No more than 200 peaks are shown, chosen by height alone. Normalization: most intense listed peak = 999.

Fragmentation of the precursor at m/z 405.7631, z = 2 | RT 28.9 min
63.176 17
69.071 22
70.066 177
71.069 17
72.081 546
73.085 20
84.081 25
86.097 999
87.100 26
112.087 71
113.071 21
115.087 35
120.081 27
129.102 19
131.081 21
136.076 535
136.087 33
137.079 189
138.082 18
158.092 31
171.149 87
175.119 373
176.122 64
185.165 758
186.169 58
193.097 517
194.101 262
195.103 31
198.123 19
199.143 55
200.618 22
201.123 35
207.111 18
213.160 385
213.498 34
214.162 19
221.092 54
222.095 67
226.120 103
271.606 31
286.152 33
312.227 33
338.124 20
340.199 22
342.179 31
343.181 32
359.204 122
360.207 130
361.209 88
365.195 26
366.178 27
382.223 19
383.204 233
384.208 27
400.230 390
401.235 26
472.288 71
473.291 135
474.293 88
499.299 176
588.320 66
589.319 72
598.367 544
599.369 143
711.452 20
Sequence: VIVVPQR (very high, 99%)
Theoretical neutral mass: 809.5123 Da
Mass error: -0.8 ppm
Matched intensity: 65%
Bond coverage: 5 of 6
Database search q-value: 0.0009
Order not fixed by the main ion series: P5-Q6
Identified fragments: 70.066 -> Imm-P, 71.069 -> Imm-P 13C, 72.081 -> Imm-V, 73.085 -> Imm-V 13C, 86.097 -> Imm-L/I, 87.100 -> Imm-L/I 13C, 112.087 -> Imm-R-NH3, 158.092 -> y1-NH3, 171.149 -> int. VV-CO, 175.119 -> y1, 176.122 -> y1 13C, 185.165 -> a2, 186.169 -> a2 13C, 198.123 -> int. PQ-CO, 199.143 -> int. VV, 213.160 -> b2, 214.162 -> b2 13C, 226.120 -> int. PQ, 286.152 -> y2-NH3, 312.227 -> b3, 382.223 -> y3-H2O, 383.204 -> y3-NH3, 384.208 -> y3-NH3 13C, 400.230 -> y3, 401.235 -> y3 13C, 499.299 -> y4, 598.367 -> y5, 599.369 -> y5 13C, 711.452 -> y6

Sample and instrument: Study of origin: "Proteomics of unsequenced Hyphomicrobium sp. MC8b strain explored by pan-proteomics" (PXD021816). Organism(s): Hyphomicrobium sp. MC8b. Cell pellets lysed in LDS buffer with bead beating; short SDS-PAGE, single gel band in-gel trypsin digestion; nanoLC C18 90-min gradient on Q Exactive HF, Top20 data-dependent HCD, label-free quantification. Recorded for this sample: strain: MC8b; material: cells; medium: mineral minimal medium; time: exponential phase; genome: PRJEB40967. The digestion used trypsin. Mass spectrometer: Q Exactive HF.